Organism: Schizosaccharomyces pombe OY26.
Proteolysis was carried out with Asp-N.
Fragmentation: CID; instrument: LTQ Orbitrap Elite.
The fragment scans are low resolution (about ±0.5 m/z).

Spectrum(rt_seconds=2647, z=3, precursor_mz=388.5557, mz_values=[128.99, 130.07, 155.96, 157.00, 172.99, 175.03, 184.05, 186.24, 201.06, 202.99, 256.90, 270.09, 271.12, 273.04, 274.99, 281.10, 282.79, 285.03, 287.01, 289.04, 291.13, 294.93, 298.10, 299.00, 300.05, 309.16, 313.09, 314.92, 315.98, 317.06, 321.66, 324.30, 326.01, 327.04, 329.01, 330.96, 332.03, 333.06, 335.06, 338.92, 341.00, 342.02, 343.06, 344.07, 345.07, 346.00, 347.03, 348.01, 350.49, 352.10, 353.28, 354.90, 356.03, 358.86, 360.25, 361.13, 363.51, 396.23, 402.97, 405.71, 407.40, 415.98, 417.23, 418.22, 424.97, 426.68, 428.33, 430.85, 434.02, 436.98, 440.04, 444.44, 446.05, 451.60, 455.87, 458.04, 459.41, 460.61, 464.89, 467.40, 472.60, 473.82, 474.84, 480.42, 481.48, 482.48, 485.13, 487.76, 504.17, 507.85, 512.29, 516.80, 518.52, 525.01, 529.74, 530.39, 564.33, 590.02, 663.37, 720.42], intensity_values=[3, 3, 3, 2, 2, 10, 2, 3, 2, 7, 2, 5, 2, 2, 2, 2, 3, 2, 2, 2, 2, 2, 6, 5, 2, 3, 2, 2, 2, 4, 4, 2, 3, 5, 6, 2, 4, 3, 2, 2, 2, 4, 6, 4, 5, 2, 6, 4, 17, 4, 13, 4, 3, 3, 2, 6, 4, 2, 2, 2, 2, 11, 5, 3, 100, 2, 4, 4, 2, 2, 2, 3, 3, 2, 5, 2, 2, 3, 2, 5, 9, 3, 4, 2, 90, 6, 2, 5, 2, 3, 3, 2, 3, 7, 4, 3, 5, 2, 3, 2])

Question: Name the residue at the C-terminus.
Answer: Lysine, K.

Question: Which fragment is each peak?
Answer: 564.33 (y4) | 663.37 (y5 +V) | 424.97 (y7++ +GK) | 481.48 (y8++ +I) | 350.49 (y9+++ +S) | 202.99 (b2 +DS) | 175.03 (a2) | 415.98 (y7-H2O++ or y7-NH3++) | 472.60 (y8-H2O++ or y8-NH3++)

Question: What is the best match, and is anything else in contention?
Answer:
* DSIGKVFNRK | confident, 99%

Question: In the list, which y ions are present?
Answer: y4, y5, y7, y8 and y9.

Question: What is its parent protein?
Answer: Stress response protein ish1 (ish1, Q9Y7X6), residues 590 to 599.

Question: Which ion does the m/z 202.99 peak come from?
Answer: The m/z 202.99 peak is b2, meaning the first 2 residues (DS), charge 1+.

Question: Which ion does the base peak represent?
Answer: The peak at m/z 424.97 comes from y7++, that is, the last 7 residues (GKVFNRK), charge 2+.